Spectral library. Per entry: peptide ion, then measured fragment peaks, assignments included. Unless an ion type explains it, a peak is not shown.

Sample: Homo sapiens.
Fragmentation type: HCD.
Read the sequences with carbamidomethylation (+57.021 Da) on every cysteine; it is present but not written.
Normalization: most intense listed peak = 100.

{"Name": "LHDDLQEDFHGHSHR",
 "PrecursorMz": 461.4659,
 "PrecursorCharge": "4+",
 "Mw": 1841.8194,
 "peak_mz": [110.073,120.082,175.120,195.090,201.125,223.158,229.121,251.152,253.095,285.136,312.180,365.681,366.181,368.124,399.214,439.216,481.208,496.730,536.276,552.247,561.252,576.279,593.296,594.295,616.280,722.348,730.348],
 "intensity": [56,20,56,8,30,9,19,52,19,12,9,32,34,23,26,29,100,25,22,28,38,8,68,77,7,7,12],
 "ion": ["imm(H)","imm(F)","y1","int. HG","int. DL-28","a2","int. DL","b2","int. HD","int. FH","y2","y6(2+)","b3","int. HDD","y3","y7(2+)","b4","y8(2+)","y4","y9-18(2+)","y9(2+)","b5-18","y5","b5","y10-18(2+)","b6","y6"]}
P(correct): 0.99